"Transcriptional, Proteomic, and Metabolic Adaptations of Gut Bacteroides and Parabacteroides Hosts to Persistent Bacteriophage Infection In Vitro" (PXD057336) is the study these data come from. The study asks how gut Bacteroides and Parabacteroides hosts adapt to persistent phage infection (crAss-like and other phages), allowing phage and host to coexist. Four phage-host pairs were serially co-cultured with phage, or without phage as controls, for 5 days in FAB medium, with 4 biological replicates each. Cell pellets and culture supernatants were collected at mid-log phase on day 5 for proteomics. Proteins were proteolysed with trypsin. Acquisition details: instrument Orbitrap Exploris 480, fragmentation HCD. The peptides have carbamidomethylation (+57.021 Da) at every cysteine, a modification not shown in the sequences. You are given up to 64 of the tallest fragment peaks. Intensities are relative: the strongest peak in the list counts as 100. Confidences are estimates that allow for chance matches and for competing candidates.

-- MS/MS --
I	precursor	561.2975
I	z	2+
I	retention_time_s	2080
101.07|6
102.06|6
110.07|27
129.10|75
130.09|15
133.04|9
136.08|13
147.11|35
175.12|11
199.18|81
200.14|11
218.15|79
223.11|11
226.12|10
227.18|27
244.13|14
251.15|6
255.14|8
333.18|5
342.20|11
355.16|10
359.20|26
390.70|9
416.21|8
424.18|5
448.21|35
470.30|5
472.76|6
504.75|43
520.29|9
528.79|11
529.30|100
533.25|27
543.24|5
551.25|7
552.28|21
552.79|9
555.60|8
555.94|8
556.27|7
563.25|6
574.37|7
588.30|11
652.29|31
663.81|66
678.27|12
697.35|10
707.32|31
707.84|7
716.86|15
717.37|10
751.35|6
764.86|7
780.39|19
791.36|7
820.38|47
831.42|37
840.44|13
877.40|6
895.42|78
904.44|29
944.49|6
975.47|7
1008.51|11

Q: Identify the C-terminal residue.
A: Residue: lysine (K).

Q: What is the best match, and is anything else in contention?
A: {"LLDKTM[+15.9949]ADAK": 0.99}

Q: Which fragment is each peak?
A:
147.11  y1
218.15  y2
333.18  y3
551.25  y5
652.29  y6
780.39  y7
390.70  y7 2+
895.42  y8
448.21  y8 2+
1008.51  y9
504.75  y9 2+
227.18  b2
342.20  b3
470.30  b4
904.44  b8
975.47  b9
129.10  y1-H2O
130.09  y1-NH3
200.14  y2-H2O
588.30  y6-CH4SO
831.42  y8-CH4SO
877.40  y8-H2O
416.21  y8-CH4SO 2+
472.76  y9-CH4SO 2+
840.44  b8-CH4SO
199.18  a2
529.30  prec-CH4SO 2+
244.13  int DK

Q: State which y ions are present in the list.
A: y1, y2, y3, y5, y6, y7, y8 and y9.

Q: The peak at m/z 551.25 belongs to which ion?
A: m/z 551.25 corresponds to y5, i.e. the last 5 residues (MADAK), charge 1+.

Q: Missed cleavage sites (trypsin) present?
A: The number of missed sites is 1: after K4.

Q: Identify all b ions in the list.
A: b2, b3, b4, b8 and b9.